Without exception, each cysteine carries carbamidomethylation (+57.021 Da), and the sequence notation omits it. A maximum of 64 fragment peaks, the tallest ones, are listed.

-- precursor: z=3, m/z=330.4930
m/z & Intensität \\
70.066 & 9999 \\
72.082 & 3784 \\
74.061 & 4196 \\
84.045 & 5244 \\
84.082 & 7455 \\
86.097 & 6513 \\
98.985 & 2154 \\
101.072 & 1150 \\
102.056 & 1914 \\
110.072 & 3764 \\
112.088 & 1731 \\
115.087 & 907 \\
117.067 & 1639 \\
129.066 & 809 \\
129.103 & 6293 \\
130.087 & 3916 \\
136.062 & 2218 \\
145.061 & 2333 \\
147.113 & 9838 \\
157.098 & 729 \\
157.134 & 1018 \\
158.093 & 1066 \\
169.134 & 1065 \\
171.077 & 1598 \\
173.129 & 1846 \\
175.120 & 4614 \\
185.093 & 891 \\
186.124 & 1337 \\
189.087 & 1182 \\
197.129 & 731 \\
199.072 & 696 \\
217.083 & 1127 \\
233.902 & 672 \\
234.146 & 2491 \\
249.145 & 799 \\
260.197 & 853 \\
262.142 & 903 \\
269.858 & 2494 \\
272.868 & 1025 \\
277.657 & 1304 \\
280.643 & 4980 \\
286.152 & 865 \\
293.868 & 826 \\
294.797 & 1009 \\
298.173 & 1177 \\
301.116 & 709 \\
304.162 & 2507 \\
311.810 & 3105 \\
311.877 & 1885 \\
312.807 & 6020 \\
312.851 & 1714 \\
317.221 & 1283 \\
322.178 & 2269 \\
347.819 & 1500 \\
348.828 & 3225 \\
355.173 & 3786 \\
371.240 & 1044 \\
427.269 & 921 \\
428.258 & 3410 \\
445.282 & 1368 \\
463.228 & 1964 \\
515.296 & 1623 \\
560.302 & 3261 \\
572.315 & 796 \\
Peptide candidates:
1) ESRPSEER | 0.90
Modifications: none; Formula: C38H64N14O17; Calculated mass: 988.4574 Da; Precursor error: -0.2 ppm; Share of listed intensity explained: 22%; Cleavages seen: 3 of 7; Protein: Eukaryotic translation initiation factor 3 subunit A (EIF3A, Q14152); Protein positions: 1194-1201; Protein's organism: Homo sapiens; Observed mass: 988.457 Da; Residues whose order the peaks leave open: E1-S2, R3-E6
Labelled peaks: 175.120 is y1+ +R, 304.162 is y2+ +E, 217.083 is b2+ +ES, 158.093 is y1-NH3+, 286.152 is y2-H2O+, 199.072 is b2-H2O+, 355.173 is b3-H2O+, 102.056 is a1+, 189.087 is a2+, 70.066 is Imm-P, 84.045 is Imm-E-H2O, 112.088 is Imm-R-NH3

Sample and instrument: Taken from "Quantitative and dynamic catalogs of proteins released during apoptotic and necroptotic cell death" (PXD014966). The sample material stems from Homo sapiens. The sample: treatment: vehicle (DMSO); time: 7 h; method: label-free. Cleavage enzyme: trypsin. Which fragmentation method? HCD.